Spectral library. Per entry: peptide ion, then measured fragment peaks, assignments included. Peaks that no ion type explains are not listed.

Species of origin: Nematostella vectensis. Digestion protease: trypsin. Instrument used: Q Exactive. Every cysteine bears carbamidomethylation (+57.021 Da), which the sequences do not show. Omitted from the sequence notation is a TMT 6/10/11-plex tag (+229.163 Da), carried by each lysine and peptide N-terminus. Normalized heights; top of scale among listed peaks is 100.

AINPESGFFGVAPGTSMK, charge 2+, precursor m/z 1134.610
120.081 9 imm. F
212.103 3 internal NP
227.102 5 internal PE
228.134 3 internal IN
230.170 90 intact tag
273.212 28 a1
301.206 68 b1
376.275 36 y1
386.296 19 a2
414.291 48 b2
500.338 12 a3
507.315 14 y2
528.333 67 b3
594.346 15 y3
625.387 3 b4
695.394 6 y4
726.435 4 a5
752.419 6 y5
754.427 16 b5
831.463 5 y6-H2O
841.460 9 b6
849.468 100 y6
898.483 9 b7
902.497 3 y7-H2O
920.505 39 y7
1017.556 7 a8
1045.550 14 b8
1076.594 14 y9
1192.619 6 b9
1223.666 9 y10
1249.638 11 b10
1320.719 4 a11
1348.712 10 b11
1370.725 3 y11
1419.742 14 b12
1427.750 4 y12
1514.783 5 y13
1740.883 6 y15
Match confidence: secure, 99%

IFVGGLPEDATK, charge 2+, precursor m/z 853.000
120.081 3 imm. F
227.102 2 internal PE
230.169 100 intact tag
315.258 37 a1
342.128 6 internal PED
343.253 63 b1
376.274 28 y1
413.165 2 internal PEDA
445.243 3 y6++
462.326 8 a2
477.321 17 y2
490.321 60 b2
530.347 2 y3-H2O
548.358 57 y3
561.394 10 a3
589.388 31 b3
646.409 15 b4
663.385 14 y4
675.436 2 a5
703.431 42 b5
788.520 23 a6
792.427 3 y5
816.514 43 b6
843.991 6 precursor-H2O++
871.467 4 y6-H2O
889.479 76 y6
1002.562 6 y7
1042.610 4 b8
1059.582 9 y8
1098.593 2 y9-H2O
1116.605 34 y9
1157.635 17 b9
1215.673 13 y10
1228.671 3 b10
1329.719 2 b11
1344.726 2 y11-H2O
1362.740 24 y11
Match confidence: secure, 99%

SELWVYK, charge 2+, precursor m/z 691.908
102.055 3 imm. E
136.075 10 imm. Y
159.091 7 imm. W
230.169 100 intact tag
289.206 5 a1
317.201 12 b1
376.274 38 y1
418.248 9 a2
446.243 33 b2
531.330 6 a3
539.337 33 y2
559.327 30 b3
638.406 22 y3
682.905 5 precursor-H2O++
717.413 7 a4
745.404 34 b4
824.484 22 y4
844.473 21 b5
937.569 9 y5
979.538 2 a6
1007.542 8 b6
1066.613 3 y6
Match confidence: secure, 99%

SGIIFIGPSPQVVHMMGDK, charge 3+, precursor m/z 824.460
110.071 92 imm. H
120.080 24 imm. F
155.081 7 internal GP
157.096 8 internal PS-CO
185.091 10 internal PS
198.123 10 internal PQ-CO
209.138 5 internal VH-CO
224.102 10 internal GPS-H2O
226.117 65 internal PQ
230.169 54 intact tag
237.133 15 internal VH
241.110 5 internal HM-CO
242.112 15 internal GPS
269.105 20 internal HM
317.200 8 b1
325.185 33 internal PQV
336.201 5 internal VVH
368.173 9 internal VHM
376.274 66 y1
410.201 9 internal PSPQ
424.253 9 internal PQVV
459.311 16 a3
487.305 47 b3
491.299 10 y2
509.269 4 internal PSPQV
548.321 49 y3
572.393 7 a4
600.389 73 b4
679.361 84 y4
719.460 12 a5
747.456 100 b5
810.400 80 y5
832.545 8 a6
860.539 91 b6
917.560 65 b7
947.459 93 y6
1046.527 34 y7
1073.647 11 a9
1083.635 9 b9-H2O
1101.645 41 b9
1145.594 11 y8
1326.755 12 b11
1370.704 22 y10
1425.822 14 b12
1524.893 10 b13
1554.787 5 y12
1611.809 11 y13
1661.948 8 b14
Match confidence: probable, 90%